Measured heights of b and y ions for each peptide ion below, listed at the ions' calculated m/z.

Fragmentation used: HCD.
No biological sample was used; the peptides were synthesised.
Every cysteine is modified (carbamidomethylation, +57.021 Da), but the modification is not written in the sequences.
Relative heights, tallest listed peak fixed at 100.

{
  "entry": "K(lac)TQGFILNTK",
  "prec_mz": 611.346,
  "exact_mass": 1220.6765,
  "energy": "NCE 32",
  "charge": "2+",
  "peakList": [[147.113, 100, "y1"], [248.160, 32, "y2"], [302.171, 79, "b2"], [362.203, 45, "y3"], [368.224, 2, "y6++"], [430.230, 72, "b3"], [475.287, 49, "y4"], [487.251, 31, "b4"], [634.320, 13, "b5"], [735.440, 23, "y6"], [792.461, 65, "y7"], [860.488, 22, "b7"], [920.520, 64, "y8"], [974.531, 3, "b8"], [1021.568, 85, "y9"]]
}

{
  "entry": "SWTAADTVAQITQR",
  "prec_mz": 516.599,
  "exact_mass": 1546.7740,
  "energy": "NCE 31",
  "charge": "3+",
  "peakList": [[175.119, 26, "y1"], [202.616, 2, "y3++"], [259.158, 2, "y4++"], [274.119, 29, "b2"], [303.178, 13, "y2"], [323.188, 2, "y5++"], [358.706, 1, "y6++"], [375.166, 4, "b3"], [404.225, 40, "y3"], [446.203, 3, "b4"], [458.764, 1, "y8++"], [517.309, 100, "y4"], [632.267, 2, "b6"], [637.839, 1, "y12++"], [645.368, 42, "y5"], [716.405, 61, "y6"], [733.315, 10, "b7"], [815.473, 6, "y7"], [832.384, 1, "b8"], [916.521, 2, "y8"], [1031.548, 2, "y9"], [1102.585, 4, "y10"], [1144.563, 1, "b11"], [1173.622, 1, "y11"]]
}

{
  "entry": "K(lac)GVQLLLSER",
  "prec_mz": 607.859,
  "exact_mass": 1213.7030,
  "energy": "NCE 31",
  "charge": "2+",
  "peakList": [[175.119, 56, "y1"], [258.145, 60, "b2"], [304.162, 5, "y2"], [357.213, 68, "b3"], [391.194, 39, "y3"], [485.272, 17, "b4"], [504.278, 34, "y4"], [598.356, 7, "b5"], [617.362, 44, "y5"], [711.440, 4, "b6"], [730.446, 41, "y6"], [824.524, 2, "b7"], [858.504, 100, "y7"], [957.573, 25, "y8"], [1014.594, 39, "y9"]]
}

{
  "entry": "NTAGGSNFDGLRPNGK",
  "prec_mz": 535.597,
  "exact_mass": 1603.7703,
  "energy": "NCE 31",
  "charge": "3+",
  "peakList": [[147.113, 33, "y1"], [204.134, 15, "y2"], [216.098, 99, "b2"], [287.135, 20, "b3"], [318.177, 10, "y3"], [344.156, 9, "b4"], [371.222, 22, "y7++"], [401.178, 1, "b5"], [415.230, 21, "y4"], [428.735, 9, "y8++"], [502.270, 7, "y9++"], [559.291, 9, "y10++"], [571.331, 13, "y5"], [602.807, 13, "y11++"], [631.318, 28, "y12++"], [659.829, 100, "y13++"], [684.415, 3, "y6"], [695.347, 88, "y14++"], [741.437, 50, "y7"], [749.321, 2, "b8"], [856.464, 35, "y8"], [1003.532, 10, "y9"], [1117.575, 9, "y10"], [1204.607, 1, "y11"]]
}